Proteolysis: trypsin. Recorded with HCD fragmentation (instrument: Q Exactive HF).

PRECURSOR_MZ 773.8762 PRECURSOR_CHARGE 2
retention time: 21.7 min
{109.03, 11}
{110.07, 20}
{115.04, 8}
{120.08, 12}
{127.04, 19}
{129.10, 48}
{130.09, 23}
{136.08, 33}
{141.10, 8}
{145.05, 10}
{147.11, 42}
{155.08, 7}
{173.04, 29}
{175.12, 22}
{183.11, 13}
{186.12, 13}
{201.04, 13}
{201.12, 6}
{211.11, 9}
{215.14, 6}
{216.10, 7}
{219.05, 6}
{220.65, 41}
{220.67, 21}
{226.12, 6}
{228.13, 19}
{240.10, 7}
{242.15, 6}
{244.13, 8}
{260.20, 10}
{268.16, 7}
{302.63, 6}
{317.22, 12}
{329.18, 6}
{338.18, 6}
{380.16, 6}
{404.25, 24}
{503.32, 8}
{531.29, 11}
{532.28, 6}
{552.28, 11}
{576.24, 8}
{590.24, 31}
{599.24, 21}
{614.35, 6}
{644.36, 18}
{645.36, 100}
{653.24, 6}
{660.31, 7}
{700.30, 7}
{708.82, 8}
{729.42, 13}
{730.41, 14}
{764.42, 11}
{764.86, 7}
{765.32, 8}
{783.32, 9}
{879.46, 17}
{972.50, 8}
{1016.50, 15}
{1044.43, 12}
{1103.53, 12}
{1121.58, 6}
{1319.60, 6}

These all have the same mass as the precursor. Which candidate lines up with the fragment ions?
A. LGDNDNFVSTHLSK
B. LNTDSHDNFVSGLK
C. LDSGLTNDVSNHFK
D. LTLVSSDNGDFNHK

(B)
Number of matched b and y ions: 1 for A, 16 for B, 1 for C and 3 for D.

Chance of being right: 0.99
Identified fragments:
* 129.10 = y1-H2O
* 147.11 = y1
* 404.25 = y4
* 130.09 = y1-NH3
* 110.07 = imm. H
* 228.13 = b2
* 879.46 = y8
* 1016.50 = y9
* 120.08 = imm. F
* 317.22 = y3
* 1103.53 = y10
* 1044.43 = b9
* 764.42 = y7
* 552.28 = y10^2
* 260.20 = y2
* 211.11 = b2-NH3
* 783.32 = b7
* 708.82 = y13-NH3^2
* 765.32 = b7-H2O
* 244.13 = int. VSG
* 503.32 = y5
* 764.86 = precursor-H2O^2
* 660.31 = y12^2
* 1319.60 = y12
* 226.12 = int. VSG-H2O
* 329.18 = b3